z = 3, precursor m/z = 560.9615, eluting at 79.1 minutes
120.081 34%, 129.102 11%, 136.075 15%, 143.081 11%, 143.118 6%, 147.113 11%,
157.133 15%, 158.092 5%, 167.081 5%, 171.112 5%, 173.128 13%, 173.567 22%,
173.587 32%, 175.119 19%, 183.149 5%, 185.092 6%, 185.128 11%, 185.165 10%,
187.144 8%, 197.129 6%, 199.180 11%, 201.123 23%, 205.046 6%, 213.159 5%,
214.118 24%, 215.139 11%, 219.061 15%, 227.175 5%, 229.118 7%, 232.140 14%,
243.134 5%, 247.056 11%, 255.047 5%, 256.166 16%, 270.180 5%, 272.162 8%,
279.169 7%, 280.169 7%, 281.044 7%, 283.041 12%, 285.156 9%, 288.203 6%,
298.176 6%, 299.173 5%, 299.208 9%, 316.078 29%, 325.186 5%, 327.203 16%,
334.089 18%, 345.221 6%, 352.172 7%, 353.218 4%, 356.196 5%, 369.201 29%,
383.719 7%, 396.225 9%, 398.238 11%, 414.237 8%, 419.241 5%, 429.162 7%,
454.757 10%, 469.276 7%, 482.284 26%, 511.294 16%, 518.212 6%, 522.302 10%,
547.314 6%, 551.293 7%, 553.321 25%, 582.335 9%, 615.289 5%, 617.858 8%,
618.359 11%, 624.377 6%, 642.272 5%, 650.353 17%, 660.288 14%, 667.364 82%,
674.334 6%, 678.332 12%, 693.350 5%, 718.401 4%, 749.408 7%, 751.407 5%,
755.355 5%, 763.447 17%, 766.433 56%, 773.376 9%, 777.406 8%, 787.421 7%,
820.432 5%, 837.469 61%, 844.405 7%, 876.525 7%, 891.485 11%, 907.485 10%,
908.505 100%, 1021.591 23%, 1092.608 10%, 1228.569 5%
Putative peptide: C[Methylthio]PSIAAAIAAVNALHGR, probability 99%
PTMs: methylthio (MMTS) blocking on C1 | Molecular formula: C71H121N23O20S2 | Calculated monoisotopic mass: 1679.8600 Da | Share of listed intensity explained: 65% | Bond coverage: 14 of 16 | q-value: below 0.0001 | Observed mass: 1679.863 Da | Order not fixed by the main ion series: C1-P2
Assignments: y1+ at 175.119, y2+ at 232.140, y3+ at 369.201, y4+ at 482.284, y5+ at 553.321, y6+ at 667.364, y7+ at 766.433, y7++ at 383.719, y8+ at 837.469, y8++ at 419.241, y9+ at 908.505, y9++ at 454.757, y10+ at 1021.591, y10++ at 511.294, y12++ at 582.335, y13++ at 617.858, b2+ at 247.056, b3+ at 334.089, b5+ at 518.212, b7+ at 660.288, b8+ at 773.376, b9+ at 844.405, y1-NH3+ at 158.092, y3-NH3+ at 352.172, y7-NH3+ at 749.408, y9-NH3+ at 891.485, b3-H2O+ at 316.078, b4-H2O+ at 429.162, b7-H2O+ at 642.272, b8-H2O+ at 755.355, a2+ at 219.061, internal-AA at 143.081, internal-AV-CO at 143.118, internal-IA-CO at 157.133, internal-PS-H2O at 167.081, internal-AV at 171.112, internal-SI-CO at 173.128, internal-PS at 185.092, internal-IA at 185.128, internal-SI at 201.123, internal-VN at 214.118, internal-IAA at 256.166, internal-SIA at 272.162, internal-AVN at 285.156, internal-PSI at 298.176, internal-NAL at 299.173, internal-IAAA at 327.203, internal-AAVN at 356.196, internal-VNAL at 398.238, y13++ isotope at 618.359

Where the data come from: organism=Mus musculus. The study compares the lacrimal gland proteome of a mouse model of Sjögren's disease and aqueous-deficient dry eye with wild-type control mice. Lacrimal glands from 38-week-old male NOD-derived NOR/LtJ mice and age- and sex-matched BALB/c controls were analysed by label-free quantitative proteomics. Sample details: material: lacrimal gland; strain: NOR/LtJ (NOD-derived); health: Sjögren's disease model (dry eye); time: 38 weeks of age; extract: urea lysate, S-Trap tryptic digest. Proteolysis: trypsin. Acquisition details: instrument Orbitrap Fusion ETD, fragmentation HCD.